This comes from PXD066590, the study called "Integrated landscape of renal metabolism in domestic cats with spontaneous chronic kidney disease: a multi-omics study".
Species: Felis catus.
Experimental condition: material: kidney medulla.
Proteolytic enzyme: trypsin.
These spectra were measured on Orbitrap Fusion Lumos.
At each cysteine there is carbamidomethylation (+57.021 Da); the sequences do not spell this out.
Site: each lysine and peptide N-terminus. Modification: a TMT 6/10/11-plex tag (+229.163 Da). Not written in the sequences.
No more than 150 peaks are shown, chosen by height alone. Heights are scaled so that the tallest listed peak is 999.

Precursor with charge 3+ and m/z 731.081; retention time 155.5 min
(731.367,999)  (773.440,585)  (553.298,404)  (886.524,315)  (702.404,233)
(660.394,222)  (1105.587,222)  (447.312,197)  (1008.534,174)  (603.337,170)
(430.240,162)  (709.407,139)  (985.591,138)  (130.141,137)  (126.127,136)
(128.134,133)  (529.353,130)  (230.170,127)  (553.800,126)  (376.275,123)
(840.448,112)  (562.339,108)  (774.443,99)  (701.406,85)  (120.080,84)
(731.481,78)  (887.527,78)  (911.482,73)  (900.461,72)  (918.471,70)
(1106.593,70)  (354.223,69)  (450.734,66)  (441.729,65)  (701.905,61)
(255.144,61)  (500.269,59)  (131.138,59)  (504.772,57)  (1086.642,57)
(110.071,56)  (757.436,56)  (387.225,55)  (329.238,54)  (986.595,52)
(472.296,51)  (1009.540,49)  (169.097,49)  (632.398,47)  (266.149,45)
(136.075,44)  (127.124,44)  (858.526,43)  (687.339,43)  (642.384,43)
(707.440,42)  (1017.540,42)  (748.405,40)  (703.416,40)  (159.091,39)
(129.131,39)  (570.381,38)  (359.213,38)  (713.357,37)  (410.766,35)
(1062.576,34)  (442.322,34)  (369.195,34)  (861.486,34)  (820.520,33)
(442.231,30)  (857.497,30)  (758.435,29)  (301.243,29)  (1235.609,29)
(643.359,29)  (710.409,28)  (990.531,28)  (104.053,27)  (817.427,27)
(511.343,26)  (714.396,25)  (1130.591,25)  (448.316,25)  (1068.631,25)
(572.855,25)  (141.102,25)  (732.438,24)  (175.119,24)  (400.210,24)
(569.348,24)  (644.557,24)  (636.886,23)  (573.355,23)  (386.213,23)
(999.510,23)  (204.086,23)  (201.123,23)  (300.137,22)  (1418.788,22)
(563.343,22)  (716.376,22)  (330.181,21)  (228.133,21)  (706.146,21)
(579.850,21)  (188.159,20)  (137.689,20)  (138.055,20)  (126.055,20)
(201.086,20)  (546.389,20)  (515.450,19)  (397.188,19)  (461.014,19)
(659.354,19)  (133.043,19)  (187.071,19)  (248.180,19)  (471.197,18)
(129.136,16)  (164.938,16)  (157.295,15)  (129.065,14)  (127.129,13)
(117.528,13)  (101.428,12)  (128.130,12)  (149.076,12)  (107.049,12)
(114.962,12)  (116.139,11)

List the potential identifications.
ELMVALVTPPAMFDAK
Confidence: 99%

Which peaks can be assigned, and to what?
mz,ion
376.275,y1
447.312,y2
562.339,y3
709.407,y4
840.448,y5
911.482,y6
1008.534,y7
504.772,y7²⁺
1105.587,y8
553.298,y8²⁺
1418.788,y11
359.213,b1
472.296,b2
603.337,b3
702.404,b4
773.440,b5
886.524,b6
985.591,b7
1086.642,b8
990.531,y7-H2O
1068.631,b8-H2O
858.526,a6
141.102,internal PA-CO
169.097,internal PA
187.071,internal DA
201.123,internal VT
266.149,internal PPA
300.137,internal PAM
397.188,internal PPAM
104.053,immonium M
120.080,immonium F
230.170,whole tag
126.127,reporter
127.124,reporter
127.129,reporter
128.130,reporter
128.134,reporter
129.131,reporter
129.136,reporter
130.141,reporter
131.138,reporter
448.316,y2 iso1
553.800,y8²⁺ iso1
563.343,y3 iso1
710.409,y4 iso1
774.443,b5 iso1
887.527,b6 iso1
986.595,b7 iso1
1009.540,y7 iso1
1106.593,y8 iso1